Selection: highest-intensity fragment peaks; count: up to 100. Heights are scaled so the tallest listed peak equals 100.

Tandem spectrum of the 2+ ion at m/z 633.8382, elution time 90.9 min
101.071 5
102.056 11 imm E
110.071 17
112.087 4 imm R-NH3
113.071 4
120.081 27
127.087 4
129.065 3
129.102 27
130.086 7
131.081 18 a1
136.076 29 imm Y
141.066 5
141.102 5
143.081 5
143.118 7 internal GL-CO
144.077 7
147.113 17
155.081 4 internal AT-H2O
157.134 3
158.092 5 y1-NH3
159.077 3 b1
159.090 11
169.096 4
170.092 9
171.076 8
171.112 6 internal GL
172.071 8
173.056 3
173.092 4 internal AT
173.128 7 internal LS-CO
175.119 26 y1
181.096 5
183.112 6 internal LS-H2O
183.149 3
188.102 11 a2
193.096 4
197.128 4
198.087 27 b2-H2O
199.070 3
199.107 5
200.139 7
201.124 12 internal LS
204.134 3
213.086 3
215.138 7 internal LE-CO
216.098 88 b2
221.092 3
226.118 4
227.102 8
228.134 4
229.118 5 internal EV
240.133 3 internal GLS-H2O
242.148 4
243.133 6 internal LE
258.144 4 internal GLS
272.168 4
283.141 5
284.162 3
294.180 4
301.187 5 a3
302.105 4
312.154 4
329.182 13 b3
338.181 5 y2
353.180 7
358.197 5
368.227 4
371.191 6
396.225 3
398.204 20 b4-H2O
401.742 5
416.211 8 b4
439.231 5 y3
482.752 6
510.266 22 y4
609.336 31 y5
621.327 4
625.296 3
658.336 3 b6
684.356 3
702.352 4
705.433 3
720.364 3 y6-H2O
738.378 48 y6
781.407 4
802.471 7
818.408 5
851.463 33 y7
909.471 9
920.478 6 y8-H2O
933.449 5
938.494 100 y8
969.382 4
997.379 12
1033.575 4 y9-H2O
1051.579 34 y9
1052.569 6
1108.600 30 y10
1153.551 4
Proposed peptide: (+57.02)-TGLSLEVATYR (0.85)
Theoretical neutral mass: 1265.6616 Da
Matched intensity: 64%
Backbone bonds with an ion: 10 of 10
Neutral mass: 1265.662 Da

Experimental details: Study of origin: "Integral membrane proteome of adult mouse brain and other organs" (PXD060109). Taxon: Mus musculus. The proteins had been digested by trypsin.